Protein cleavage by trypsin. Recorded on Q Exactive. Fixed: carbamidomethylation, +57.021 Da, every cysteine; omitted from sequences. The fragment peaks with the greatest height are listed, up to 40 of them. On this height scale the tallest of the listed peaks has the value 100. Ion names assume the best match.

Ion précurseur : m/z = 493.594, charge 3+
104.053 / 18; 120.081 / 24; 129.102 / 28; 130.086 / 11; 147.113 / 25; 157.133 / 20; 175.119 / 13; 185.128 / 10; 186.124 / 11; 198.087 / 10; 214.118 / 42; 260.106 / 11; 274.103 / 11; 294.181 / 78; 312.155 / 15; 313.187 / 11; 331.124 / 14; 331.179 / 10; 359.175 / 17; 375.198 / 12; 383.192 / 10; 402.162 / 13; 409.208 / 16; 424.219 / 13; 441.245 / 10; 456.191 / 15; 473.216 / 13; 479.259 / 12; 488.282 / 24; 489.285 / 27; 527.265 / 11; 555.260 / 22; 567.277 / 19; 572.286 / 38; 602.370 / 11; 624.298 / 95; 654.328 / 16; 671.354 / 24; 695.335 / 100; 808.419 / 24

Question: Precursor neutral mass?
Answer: Applying (m/z − 1.00728) × 3 yields 1477.760 Da.

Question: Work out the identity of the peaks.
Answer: y1 +K 147.11 | y2 +F 294.18 | y3 +D 409.21 | y5 +SA 567.28 | y6 +G 624.30 | y7 +A 695.34 | y8 +L 808.42 | b2 +VN 214.12 | b3 +V 313.19 | b5 +AG 441.25 | b6 +M 572.29 | b7 +V 671.35 | y1-H2O 129.10 | y1-NH3 130.09 | b5-NH3 424.22 | b6-NH3 555.26 | b7-NH3 654.33 | a2 186.12 | LA-CO internal 157.13 | LA internal 185.13 | AGM internal 260.11 | SAD internal 274.10 | GSAD internal 331.12 | VAGM internal 359.18 | imm M 104.05 | imm F 120.08

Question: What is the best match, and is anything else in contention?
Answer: VNVAGMVLAGSADFK
ID confidence: 0.99

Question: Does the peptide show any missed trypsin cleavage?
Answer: No missed cleavages.

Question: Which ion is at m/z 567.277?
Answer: m/z 567.277 is due to y5, that is, the last 5 residues (SADFK), charge 1+.

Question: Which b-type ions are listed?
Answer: b2, b3, b5, b6 and b7.

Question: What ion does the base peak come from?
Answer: The annotation at m/z 695.335 is y7, which stands for the last 7 residues (AGSADFK), charge 1+.